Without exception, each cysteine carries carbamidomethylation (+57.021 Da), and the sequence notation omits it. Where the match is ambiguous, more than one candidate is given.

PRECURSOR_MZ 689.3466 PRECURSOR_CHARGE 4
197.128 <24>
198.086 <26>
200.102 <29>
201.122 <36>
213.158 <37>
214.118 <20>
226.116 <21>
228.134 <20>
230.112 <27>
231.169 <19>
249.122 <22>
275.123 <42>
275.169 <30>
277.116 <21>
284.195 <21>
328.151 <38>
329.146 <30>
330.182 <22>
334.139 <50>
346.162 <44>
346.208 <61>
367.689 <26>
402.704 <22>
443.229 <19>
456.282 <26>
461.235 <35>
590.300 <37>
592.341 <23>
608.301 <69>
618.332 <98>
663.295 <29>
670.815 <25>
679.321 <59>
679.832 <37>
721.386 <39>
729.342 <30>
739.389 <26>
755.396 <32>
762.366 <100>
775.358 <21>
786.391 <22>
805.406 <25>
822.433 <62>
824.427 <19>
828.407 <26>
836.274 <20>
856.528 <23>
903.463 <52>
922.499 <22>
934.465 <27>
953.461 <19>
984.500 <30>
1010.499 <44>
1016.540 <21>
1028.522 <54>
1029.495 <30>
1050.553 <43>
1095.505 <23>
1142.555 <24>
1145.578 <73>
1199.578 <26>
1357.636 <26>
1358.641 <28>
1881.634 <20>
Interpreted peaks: b2 = 200.10; b3 = 329.15; y5 = 618.33; y12-NH3^2+ = 670.82; y12^2+ = 679.32; b7 = 729.34; y6 = 755.40; b8 = 828.41; y9 = 1142.56; y10 = 1199.58; y12 = 1357.64; y12 13C = 1358.64
Matches: {"AQEALSEVALGGTAVGTGLNCHPQFAR": "90%"}
Molecular formula: C117H188N36O39S; Theoretical neutral mass: 2753.3555 Da; Intensity explained: 20%; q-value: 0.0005; Source protein: Fumarate hydratase class II (fumC, A0A0K2GC26); Species: Nitrospira moscoviensis; Precursor neutral mass: 2753.357 Da

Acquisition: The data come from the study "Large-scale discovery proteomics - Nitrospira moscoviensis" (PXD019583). The material is from Nitrospira moscoviensis. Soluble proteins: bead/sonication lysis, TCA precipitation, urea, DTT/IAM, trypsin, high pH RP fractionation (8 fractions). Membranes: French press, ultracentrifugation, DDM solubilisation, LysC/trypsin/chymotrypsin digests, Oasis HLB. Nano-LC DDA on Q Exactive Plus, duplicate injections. Conditions of this sample: run type: fraction series; strain: M-1; genome: NZ_CP011801.1; material: cells; medium: NOB mineral salts medium with nitrite; setting: membrane bioreactor, steady state; extract: soluble protein fraction, high pH reversed-phase fractionated; fraction: high pH fraction 6. Digest: trypsin.